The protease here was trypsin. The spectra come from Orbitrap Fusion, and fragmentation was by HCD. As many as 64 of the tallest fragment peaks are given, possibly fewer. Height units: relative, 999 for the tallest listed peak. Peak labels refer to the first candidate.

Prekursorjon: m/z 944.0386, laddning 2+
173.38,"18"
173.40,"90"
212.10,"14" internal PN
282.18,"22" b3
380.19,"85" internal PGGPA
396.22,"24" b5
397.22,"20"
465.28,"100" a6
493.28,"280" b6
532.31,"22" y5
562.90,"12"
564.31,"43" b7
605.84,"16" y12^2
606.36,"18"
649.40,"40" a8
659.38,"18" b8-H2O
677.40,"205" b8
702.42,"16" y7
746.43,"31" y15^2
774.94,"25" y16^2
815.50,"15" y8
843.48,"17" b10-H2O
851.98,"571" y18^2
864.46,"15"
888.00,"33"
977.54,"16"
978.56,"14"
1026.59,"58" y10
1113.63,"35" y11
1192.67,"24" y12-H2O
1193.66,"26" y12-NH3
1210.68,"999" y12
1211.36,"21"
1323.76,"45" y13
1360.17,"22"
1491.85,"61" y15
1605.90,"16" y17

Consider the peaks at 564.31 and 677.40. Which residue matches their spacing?
The observed gap, 113.09, agrees with the residue mass of leucine or isoleucine (L/I), 113.08.

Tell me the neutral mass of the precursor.
Take the m/z, subtract 1.00728, multiply what remains by 2, and you get 1886.063 Da.

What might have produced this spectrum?
LAPGGPAIPSPNLGLANLSK
Match probability: 99%